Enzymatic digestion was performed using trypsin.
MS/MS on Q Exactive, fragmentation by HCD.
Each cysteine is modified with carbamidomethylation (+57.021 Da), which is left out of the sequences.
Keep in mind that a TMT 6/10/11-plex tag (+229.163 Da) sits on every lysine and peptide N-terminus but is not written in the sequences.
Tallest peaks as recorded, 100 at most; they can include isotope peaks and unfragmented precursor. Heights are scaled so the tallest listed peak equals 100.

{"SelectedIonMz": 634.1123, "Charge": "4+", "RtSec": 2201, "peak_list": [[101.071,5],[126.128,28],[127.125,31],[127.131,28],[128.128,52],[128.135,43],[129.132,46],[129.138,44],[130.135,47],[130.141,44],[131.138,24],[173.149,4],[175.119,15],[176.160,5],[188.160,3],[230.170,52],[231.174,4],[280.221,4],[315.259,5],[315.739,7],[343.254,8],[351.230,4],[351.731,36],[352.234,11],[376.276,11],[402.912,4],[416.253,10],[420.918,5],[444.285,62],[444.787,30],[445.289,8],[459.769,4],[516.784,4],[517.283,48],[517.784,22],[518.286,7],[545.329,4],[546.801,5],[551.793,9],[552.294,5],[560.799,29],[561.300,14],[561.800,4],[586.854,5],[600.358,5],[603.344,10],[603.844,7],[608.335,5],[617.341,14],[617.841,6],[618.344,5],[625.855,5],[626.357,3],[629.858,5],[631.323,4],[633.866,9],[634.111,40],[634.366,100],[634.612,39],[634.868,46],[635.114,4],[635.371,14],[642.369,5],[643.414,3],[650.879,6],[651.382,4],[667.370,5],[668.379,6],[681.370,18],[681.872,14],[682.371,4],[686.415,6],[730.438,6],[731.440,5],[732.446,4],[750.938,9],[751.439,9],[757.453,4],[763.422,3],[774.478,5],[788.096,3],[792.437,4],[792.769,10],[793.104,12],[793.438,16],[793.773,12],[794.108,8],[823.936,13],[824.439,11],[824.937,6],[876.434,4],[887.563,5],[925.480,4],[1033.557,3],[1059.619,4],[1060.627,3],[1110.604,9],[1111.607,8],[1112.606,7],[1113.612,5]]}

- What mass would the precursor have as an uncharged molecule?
  2532.420 Da; that is (m/z − 1.00728) times 4.

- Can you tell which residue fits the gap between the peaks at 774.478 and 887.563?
  The match is leucine or isoleucine (L/I): gap 113.085, residue mass 113.084.

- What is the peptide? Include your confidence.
  #1 KDESN[+0.9840]SIQLGDLAGNKR, firm, 99%

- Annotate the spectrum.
  * 175.12 = y1 +R
* 774.48 = y5
* 887.56 = y6 +L
* 444.29 = y6(2+)
* 1059.62 = y8 +GD
* 586.85 = y9(2+) +L
* 650.88 = y10(2+) +Q
* 750.94 = y12(2+) +SI
* 351.73 = b2(2+) +KD
* 416.25 = b3(2+) +E
* 459.77 = b4(2+) +S
* 1033.56 = b5 +N[+0.9840]
* 517.28 = b5(2+)
* 560.80 = b6(2+) +S
* 617.34 = b7(2+) +I
* 681.37 = b8(2+) +Q
* 823.94 = b11(2+) +LGD
* 686.42 = y4-NH3
* 757.45 = y5-NH3
* 642.37 = y10-NH3(2+)
* 551.79 = b6-H2O(2+)
* 608.34 = b7-H2O(2+)
* 629.86 = prec-NH3(4+)
* 634.11 = prec(4+)
* 101.07 = immonium Q
* 230.17 = tag ion
* 126.13 = reporter ion
* 127.13 = reporter ion
* 127.13 = reporter ion
* 128.13 = reporter ion
* 128.14 = reporter ion
* 129.13 = reporter ion
* 129.14 = reporter ion
* 130.14 = reporter ion
* 130.14 = reporter ion
* 131.14 = reporter ion
* 231.17 = tag ion isotope
* 352.23 = b2(2+) isotope
* 444.79 = y6(2+) isotope
* 445.29 = y6(2+) 2nd isotope
* 517.78 = b5(2+) isotope
* 518.29 = b5(2+) 2nd isotope
* 552.29 = b6-H2O(2+) isotope
* 561.30 = b6(2+) isotope
* 561.80 = b6(2+) 2nd isotope
* 617.84 = b7(2+) isotope
* 618.34 = b7(2+) 2nd isotope
* 634.37 = prec(4+) isotope
* 634.61 = prec(4+) 2nd isotope
* 634.87 = prec(4+) 3rd isotope
* 651.38 = y10(2+) isotope
* 681.87 = b8(2+) isotope
* 682.37 = b8(2+) 2nd isotope
* 751.44 = y12(2+) isotope
* 824.44 = b11(2+) isotope
* 824.94 = b11(2+) 2nd isotope
* 1060.63 = y8 isotope

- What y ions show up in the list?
  y1, y5, y6, y8, y9, y10 and y12.